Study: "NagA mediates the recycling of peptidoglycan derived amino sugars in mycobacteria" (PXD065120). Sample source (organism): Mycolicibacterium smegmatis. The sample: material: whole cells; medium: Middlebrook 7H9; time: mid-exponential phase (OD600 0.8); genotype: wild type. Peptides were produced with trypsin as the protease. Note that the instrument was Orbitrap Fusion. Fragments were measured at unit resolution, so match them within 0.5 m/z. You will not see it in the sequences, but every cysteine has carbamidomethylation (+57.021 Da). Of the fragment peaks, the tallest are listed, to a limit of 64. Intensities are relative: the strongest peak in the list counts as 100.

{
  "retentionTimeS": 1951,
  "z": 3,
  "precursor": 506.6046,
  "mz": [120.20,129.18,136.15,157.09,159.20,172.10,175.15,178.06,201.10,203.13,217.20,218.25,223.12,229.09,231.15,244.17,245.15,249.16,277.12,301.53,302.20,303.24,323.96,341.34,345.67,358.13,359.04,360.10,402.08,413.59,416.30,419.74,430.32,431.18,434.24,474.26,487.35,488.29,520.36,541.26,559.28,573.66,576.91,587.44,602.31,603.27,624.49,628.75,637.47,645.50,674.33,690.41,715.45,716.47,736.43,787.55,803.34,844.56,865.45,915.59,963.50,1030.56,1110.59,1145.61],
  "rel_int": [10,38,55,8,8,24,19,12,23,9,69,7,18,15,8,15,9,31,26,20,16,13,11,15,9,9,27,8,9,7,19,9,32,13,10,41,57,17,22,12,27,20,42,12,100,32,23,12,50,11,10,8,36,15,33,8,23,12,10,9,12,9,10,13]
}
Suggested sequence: MIKDDAEIDALRK - 99%
PTMs: none | Chemical formula: C64H112N18O22S | Explained intensity: 39% | Bonds covered: 10 of 12 | Protein: Dipeptidase pepE (pepE, I7GCC9) | Order taken from the database: M1-I2, R12-K13
Marked peaks:
y2: 303.24
y3: 416.30
y4: 487.35
y4++: 244.17
y5: 602.31
y6: 715.45
y6++: 358.13
y7: 844.56
y8: 915.59
y9: 1030.56
y10: 1145.61
y11++: 637.47
b6: 674.33
b7: 803.34
b7++: 402.08
y1-H2O: 129.18
y7-H2O++: 413.59
a2: 217.20
y6 13C: 716.47